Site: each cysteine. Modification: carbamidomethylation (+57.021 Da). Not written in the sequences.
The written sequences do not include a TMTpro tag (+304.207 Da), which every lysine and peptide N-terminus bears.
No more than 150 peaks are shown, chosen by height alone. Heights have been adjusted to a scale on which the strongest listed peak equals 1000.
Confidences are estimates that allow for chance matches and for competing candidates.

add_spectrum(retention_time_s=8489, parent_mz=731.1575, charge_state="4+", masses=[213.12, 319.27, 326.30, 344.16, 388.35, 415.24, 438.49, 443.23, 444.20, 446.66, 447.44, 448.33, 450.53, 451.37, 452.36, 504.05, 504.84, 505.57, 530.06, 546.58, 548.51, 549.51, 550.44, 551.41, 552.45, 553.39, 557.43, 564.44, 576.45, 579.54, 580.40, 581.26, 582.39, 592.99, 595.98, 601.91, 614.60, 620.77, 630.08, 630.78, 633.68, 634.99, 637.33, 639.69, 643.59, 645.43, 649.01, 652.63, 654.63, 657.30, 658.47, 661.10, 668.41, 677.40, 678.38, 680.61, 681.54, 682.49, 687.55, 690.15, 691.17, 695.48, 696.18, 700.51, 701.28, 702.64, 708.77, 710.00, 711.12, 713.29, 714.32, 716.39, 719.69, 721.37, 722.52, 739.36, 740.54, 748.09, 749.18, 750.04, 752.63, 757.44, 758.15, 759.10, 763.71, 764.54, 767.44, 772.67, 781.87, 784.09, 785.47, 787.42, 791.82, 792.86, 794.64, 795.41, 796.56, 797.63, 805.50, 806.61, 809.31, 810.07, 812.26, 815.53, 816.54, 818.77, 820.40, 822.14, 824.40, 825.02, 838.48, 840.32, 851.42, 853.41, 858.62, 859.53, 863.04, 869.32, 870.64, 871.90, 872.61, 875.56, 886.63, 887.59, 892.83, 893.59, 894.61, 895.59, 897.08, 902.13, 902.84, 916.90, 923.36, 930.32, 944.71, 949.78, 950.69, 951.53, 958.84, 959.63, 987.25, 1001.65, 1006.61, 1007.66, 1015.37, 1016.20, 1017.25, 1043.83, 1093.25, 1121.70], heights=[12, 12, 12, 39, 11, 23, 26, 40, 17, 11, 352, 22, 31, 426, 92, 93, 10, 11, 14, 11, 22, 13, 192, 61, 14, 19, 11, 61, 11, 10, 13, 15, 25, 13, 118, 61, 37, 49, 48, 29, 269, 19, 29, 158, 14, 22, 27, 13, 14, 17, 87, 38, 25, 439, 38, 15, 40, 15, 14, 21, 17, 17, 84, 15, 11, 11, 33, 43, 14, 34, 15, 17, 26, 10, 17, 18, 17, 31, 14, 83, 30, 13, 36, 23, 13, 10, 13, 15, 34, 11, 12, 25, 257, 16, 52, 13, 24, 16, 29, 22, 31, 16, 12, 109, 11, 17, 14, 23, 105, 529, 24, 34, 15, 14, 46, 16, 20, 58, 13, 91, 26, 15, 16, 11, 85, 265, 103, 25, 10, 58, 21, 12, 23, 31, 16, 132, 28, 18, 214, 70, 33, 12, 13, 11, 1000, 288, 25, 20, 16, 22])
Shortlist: {"VLEEAEAQHLYQSILPDMVK": "99%"}
Elemental formula: C119[13C]14H215N27[15N]4O39S | Monoisotopic mass: 2920.5865 Da | Mass error: +4.9 ppm | Explained intensity: 38% | Bonds covered: 9 of 19 | Species: Homo sapiens | Observed mass: 2920.601 Da | Order not shown by the fragments: V1-Y11
Interpreted peaks:
  447.44 y5++
  451.37 y1
  452.36 y1 iso1
  504.05 y6++
  550.44 y2
  551.41 y2 iso1
  681.54 y3
  682.49 y3 iso1
  794.64 b11++
  796.56 y4
  858.62 b12++
  893.59 y5
  894.61 y5 iso1
  902.13 b13++
  949.78 b14-H2O++
  958.84 b14++
  1015.37 b15++

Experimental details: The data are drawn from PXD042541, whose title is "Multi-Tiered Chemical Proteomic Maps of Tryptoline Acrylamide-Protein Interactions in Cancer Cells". The origin of the sample is Homo sapiens. Conditions of this sample: strain: Ramos; material: cells. The protein sample was treated with trypsin for digestion. Peptide fragmentation: CID. Fragments were measured at unit resolution, so match them within 0.5 m/z.